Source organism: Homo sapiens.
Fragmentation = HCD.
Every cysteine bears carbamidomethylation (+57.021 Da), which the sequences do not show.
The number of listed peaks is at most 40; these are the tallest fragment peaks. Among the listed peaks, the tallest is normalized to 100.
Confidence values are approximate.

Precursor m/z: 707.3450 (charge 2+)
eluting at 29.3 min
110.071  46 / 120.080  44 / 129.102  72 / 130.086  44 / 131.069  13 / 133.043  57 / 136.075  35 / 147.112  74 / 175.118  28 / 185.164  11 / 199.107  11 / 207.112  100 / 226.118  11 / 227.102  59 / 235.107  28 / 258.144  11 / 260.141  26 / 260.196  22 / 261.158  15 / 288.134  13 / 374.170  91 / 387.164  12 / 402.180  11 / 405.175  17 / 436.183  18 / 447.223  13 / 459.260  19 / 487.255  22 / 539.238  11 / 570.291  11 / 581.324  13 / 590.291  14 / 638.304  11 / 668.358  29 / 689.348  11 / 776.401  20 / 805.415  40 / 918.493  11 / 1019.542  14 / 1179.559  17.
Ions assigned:
y_1 +K 147.112
y_2 +L 260.196
y_5 +TGY 581.324
y_6 +S 668.358
y_7 +H 805.415
y_8 +I 918.493
y_9 +T 1019.542
y_10 +C 1179.559
y_10 2+ 590.291
b_2 +SF 235.107
y_1-H2O 129.102
y_1-NH3 130.086
a_2 207.112
immonium H 110.071
immonium F 120.080
immonium C(cam) 133.043
immonium Y 136.075
Sequence: SFCTIHSTGYLK
Assignment confidence: 99%
Modifications: only the fixed ones; Chemical formula: C63H96N16O19S; Calculated monoisotopic mass: 1412.6758 Da; Mass error: -0.3 ppm; Cleavages seen: 8 of 11; From protein: Basic helix-loop-helix ARNT-like protein 1 (BMAL1, O00327); Protein positions: 278-289